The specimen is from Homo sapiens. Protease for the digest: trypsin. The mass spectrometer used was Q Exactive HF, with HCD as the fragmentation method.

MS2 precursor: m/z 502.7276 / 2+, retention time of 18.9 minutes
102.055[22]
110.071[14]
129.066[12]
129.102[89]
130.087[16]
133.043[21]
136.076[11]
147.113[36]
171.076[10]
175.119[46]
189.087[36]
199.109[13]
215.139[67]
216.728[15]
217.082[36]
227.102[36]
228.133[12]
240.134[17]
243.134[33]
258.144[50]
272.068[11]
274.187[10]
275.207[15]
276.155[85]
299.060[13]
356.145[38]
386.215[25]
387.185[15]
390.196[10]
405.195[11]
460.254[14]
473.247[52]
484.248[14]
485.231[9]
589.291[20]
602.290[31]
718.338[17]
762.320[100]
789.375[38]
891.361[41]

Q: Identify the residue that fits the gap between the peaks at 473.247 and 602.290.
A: The two peaks differ by 129.043; this matches glutamate (E), residue mass 129.043.

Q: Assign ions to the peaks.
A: 175.119: y1 | 386.215: y3 | 473.247: y4 | 602.290: y5 | 762.320: y6 | 891.361: y7 | 243.134: b2 | 215.139: a2 | 102.055: immonium E | 133.043: immonium C(cam)

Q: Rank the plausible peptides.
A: IEC(+57.02)ESPNR, probability 99%
Likely interfering peptide: SEAEEGEVR/2 at m/z 503.23, with 217.082: b2 | 274.187: y2 | 460.254: y4 | 589.291: y5 | 718.338: y6 | 789.375: y7